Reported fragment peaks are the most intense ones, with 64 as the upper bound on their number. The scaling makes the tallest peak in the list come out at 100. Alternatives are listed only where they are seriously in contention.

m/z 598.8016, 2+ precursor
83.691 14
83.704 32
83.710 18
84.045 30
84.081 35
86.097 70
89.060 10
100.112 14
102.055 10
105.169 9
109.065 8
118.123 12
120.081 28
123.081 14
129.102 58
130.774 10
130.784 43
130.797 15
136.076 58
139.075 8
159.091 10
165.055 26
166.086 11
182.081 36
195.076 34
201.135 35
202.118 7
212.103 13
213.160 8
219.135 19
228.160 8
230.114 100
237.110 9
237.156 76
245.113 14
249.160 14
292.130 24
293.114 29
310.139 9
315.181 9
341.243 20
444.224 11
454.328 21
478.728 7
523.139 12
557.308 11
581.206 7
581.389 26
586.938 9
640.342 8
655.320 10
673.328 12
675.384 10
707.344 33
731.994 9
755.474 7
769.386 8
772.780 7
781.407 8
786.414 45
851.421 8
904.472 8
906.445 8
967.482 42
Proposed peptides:
* TQWKELTQY - high, 99%
Mods: none | Chemical formula: C55H81N13O17 | Theoretical neutral mass: 1195.5873 Da | Mass error: +1.1 ppm | Organism: Homo sapiens | Neutral mass: 1195.589 Da
Fragment matches:
83.691 14 ?
83.704 32 ?
83.710 18 ?
84.045 30 Imm-E-18
84.081 35 Imm-K-17
86.097 70 Imm-L/I
89.060 10 ?
100.112 14 ?
102.055 10 Imm-E
105.169 9 ?
109.065 8 ?
118.123 12 ?
120.081 28 ?
123.081 14 ?
129.102 58 ?
130.774 10 ?
130.784 43 ?
130.797 15 ?
136.076 58 Imm-Y
139.075 8 ?
159.091 10 Imm-W
165.055 26 ?
166.086 11 ?
182.081 36 y1
195.076 34 ?
201.135 35 ?
202.118 7 a2
212.103 13 b2-18
213.160 8 ?
219.135 19 ?
228.160 8 ?
230.114 100 b2
237.110 9 ?
237.156 76 ?
245.113 14 ?
249.160 14 ?
292.130 24 y2-18
293.114 29 y2-17
310.139 9 y2
315.181 9 ?
341.243 20 ?
444.224 11 internal-WKE
454.328 21 ?
478.728 7 ?
523.139 12 ?
557.308 11 internal-WKEL
581.206 7 ?
581.389 26 ?
586.938 9 ?
640.342 8 ?
655.320 10 b5-18
673.328 12 b5
675.384 10 ?
707.344 33 ?
731.994 9 ?
755.474 7 ?
769.386 8 b6-17
772.780 7 ?
781.407 8 y6
786.414 45 b6
851.421 8 ?
904.472 8 ?
906.445 8 ?
967.482 42 y7

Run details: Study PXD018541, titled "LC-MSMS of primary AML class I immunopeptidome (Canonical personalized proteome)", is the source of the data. The analysed material came from Homo sapiens. About 98 million thawed leukemic blasts were snap-frozen. MHC class I peptides were immunopurified and analysed by label-free LC-MS/MS on a Q Exactive HF, mostly in two technical replicates per sample. Recorded for this sample: material: leukemic blasts; clinical group: acute myeloid leukemia; extract: MHC class I peptides. These peptides were analyzed without prior protease digestion. Acquisition instrument: Q Exactive HF.